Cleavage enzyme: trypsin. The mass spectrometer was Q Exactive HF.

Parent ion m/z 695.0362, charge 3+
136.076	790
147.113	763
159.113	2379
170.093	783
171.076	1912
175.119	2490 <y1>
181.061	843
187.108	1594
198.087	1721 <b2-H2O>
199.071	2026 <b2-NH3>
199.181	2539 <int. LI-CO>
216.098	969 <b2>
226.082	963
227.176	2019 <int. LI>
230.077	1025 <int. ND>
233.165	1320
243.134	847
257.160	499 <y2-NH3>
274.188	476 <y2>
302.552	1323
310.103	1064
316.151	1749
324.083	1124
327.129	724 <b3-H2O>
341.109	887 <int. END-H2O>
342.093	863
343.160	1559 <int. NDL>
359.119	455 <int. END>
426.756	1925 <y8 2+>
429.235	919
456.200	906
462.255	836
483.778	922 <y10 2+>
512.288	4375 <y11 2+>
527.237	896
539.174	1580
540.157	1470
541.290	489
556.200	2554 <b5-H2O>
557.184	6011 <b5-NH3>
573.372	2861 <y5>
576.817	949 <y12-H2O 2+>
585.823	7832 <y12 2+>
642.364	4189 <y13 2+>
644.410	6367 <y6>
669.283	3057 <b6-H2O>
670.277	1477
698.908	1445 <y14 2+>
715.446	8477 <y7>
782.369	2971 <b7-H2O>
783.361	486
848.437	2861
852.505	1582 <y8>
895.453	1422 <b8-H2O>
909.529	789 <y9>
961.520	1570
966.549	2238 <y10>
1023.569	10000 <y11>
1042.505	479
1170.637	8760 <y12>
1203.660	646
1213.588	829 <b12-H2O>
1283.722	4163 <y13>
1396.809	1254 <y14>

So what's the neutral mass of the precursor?
It comes to 2082.087 Da, via (m/z − 1.00728) × 3.

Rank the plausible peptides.
* QSENDLIIFGGGHAASIVVR	99%

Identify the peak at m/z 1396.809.
The identity of the m/z 1396.809 peak is y14: the last 14 residues (IIFGGGHAASIVVR), charge 1+.

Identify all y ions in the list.
y1, y2, y5, y6, y7, y8, y9, y10, y11, y12, y13 and y14.

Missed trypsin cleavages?
No missed sites.